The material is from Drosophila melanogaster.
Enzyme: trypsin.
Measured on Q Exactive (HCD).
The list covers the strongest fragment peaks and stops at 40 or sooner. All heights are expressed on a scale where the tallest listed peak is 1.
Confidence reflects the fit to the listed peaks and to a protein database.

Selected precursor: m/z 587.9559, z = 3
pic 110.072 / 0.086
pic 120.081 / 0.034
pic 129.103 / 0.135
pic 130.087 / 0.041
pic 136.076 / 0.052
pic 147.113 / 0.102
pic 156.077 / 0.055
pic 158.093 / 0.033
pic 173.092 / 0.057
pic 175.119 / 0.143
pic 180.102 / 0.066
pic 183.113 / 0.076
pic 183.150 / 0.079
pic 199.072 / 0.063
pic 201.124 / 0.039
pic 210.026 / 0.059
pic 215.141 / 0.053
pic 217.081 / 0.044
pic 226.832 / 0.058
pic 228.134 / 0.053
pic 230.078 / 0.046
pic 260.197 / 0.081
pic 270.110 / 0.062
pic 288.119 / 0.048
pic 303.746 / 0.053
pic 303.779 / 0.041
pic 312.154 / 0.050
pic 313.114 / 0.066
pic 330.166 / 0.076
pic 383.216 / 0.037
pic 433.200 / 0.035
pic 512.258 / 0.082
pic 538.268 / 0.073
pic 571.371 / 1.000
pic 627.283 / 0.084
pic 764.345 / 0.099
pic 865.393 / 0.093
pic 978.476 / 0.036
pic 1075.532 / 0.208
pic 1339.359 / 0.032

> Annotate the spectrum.
175.119 -> y1, 383.216 -> y3, 512.258 -> y4, 627.283 -> y5, 764.345 -> y6, 865.393 -> y7, 433.200 -> y7++, 978.476 -> y8, 1075.532 -> y9, 538.268 -> y9++, 228.134 -> b2, 158.093 -> y1-NH3, 270.110 -> int DTA-H2O, 288.119 -> int DTA, 110.072 -> immonium H

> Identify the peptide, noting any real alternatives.
INDTAATPLTHDEAHR (99%)

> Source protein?
Z band alternatively spliced PDZ-motif protein 67, isoform G (Zasp67, Q9VT49), residues 54 to 69.

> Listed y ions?
y1, y3, y4, y5, y6, y7, y8 and y9.

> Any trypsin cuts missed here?
Zero missed sites.

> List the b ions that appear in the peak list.
b2.